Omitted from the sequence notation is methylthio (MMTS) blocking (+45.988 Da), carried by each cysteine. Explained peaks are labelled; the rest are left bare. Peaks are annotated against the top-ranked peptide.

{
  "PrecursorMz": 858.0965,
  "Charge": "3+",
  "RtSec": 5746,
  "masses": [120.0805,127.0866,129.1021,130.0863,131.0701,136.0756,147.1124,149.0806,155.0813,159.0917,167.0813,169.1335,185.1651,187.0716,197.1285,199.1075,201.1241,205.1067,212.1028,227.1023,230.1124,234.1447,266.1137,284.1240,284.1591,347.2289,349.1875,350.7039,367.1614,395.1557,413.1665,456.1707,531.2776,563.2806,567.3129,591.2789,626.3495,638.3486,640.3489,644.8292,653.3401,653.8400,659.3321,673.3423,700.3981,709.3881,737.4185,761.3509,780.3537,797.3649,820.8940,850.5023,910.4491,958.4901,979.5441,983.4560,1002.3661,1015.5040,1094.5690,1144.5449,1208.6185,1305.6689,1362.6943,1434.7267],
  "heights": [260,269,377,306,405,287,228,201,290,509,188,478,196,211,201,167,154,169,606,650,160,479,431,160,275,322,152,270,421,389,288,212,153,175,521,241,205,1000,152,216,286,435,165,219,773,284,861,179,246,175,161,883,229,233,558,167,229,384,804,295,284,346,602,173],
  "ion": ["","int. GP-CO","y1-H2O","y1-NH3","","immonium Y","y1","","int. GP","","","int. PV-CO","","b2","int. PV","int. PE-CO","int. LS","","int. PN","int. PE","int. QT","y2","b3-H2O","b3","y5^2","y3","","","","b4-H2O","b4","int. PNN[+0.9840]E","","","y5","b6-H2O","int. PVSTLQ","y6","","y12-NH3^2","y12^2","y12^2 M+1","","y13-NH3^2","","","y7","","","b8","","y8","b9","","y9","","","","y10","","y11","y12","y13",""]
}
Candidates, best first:
1) EGPEPVSTLQTAGPNN[+0.9840]EIVAGYLSK [90%]
2) EGPEPVSTLQTAGPN[+0.9840]NEIVAGYLSK [5%]
Same sequence; the site is what is uncertain.
Mods: deamidation on N16 | Elemental formula: C112H178N28O41 | Calculated mass: 2571.2704 Da | Protein's organism: Marchantia polymorpha | Measured neutral mass: 2571.268 Da | Residues the ladder does not order: E1-G2, P5-T8, Q10-A12, G21-Y22

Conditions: Taxonomy: Marchantia polymorpha. The proteins were cleaved with trypsin. Instrument: Orbitrap Exploris 480; fragmentation: HCD.